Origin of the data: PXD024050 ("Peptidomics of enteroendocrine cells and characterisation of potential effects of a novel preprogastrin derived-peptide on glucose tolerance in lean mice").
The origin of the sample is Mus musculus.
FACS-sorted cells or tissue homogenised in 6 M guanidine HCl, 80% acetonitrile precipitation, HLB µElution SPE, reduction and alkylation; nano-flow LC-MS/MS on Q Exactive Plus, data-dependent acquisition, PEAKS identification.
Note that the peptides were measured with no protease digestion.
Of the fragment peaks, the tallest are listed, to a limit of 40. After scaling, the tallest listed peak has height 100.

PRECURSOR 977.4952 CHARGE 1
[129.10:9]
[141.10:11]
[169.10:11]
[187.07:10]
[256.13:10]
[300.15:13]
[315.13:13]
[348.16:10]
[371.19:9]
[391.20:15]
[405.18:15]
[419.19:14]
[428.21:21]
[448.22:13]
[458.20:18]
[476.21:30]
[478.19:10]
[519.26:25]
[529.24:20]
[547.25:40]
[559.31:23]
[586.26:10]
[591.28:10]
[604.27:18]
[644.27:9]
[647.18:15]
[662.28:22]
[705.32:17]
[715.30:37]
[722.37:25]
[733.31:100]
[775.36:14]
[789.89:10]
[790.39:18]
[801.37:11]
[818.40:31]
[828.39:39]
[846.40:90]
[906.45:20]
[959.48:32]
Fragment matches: a2+ at 141.10 | b2+ at 169.10 | internal GE at 187.07 | b3+ at 256.13 | internal GEL at 300.15 | internal GAGE at 315.13 | internal PSY at 348.16 | internal AGEL at 371.19 | a4+ at 391.20 | internal PSYG at 405.18 | b4+ at 419.19 | a5+ at 448.22 | b5-H2O+ at 458.20 | b5+ at 476.21 | a6+ at 519.26 | b6-H2O+ at 529.24 | b6+ at 547.25 | y6+ at 559.31 | b7-H2O+ at 586.26 | b7+ at 604.27 | a8+ at 705.32 | b8-H2O+ at 715.30 | y7+ at 722.37 | b8+ at 733.31 | a9+ at 818.40 | b9-H2O+ at 828.39 | b9+ at 846.40 | y9+ at 906.45 | parent-H2O+ at 959.48
Interpretation: APSYGAGELL [firm]
Mods: none
Molecular formula: C44H68N10O15
Calculated monoisotopic mass: 976.4866 Da
Mass error: +1.4 ppm
Matched intensity: 83%
Backbone bonds with an ion: 9 of 9
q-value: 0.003
Species: Mus musculus
Residues whose order the peaks leave open: none